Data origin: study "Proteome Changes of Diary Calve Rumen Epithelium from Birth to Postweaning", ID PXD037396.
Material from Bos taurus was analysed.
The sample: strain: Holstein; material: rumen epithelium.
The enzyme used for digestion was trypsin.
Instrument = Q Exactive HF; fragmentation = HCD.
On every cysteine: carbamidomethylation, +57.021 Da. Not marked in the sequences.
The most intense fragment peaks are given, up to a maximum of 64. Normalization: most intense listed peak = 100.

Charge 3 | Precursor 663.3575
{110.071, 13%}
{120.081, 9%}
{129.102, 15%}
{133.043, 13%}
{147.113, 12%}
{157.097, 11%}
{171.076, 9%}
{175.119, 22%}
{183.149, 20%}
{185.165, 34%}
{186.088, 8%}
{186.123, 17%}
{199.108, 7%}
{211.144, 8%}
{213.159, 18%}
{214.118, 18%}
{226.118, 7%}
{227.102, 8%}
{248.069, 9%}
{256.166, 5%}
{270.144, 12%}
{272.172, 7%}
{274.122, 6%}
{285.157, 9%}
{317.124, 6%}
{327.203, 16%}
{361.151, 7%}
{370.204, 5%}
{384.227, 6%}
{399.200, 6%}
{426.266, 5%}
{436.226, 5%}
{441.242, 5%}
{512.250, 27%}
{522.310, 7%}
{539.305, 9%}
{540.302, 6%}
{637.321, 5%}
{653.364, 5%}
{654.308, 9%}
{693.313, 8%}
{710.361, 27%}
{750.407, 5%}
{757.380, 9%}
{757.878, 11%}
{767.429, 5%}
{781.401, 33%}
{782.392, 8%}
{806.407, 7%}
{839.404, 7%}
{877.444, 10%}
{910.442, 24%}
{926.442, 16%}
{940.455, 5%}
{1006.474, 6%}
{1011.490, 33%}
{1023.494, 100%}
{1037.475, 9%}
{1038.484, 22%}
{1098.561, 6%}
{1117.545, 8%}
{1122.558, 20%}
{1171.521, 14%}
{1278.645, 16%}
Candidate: IVNVANVGVVPSGQDNIHR (0.99)
PTMs: none
Elemental formula: C85H142N28O27
Precursor mass error: -4.6 ppm
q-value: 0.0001
Protein: AP-3 complex subunit beta-1 (AP3B1, Q32PG1)
Measured neutral mass: 1987.051 Da
Residues the ladder does not order: I1-V2, A5-V7, Q14-D15, N16-H18
Annotation: 110.071: imm. H, 175.119: y1, 185.165: a2, 213.159: b2, 256.166: int VGV, 285.157: int NVA, 327.203: b3, 399.200: int NVAN, 426.266: b4, 512.250: y9++, 539.305: y4, 750.407: b8-NH3, 767.429: b8, 782.392: y6, 839.404: y7, 926.442: y8, 1006.474: y9-NH3, 1023.494: y9, 1122.558: y10, 1278.645: y12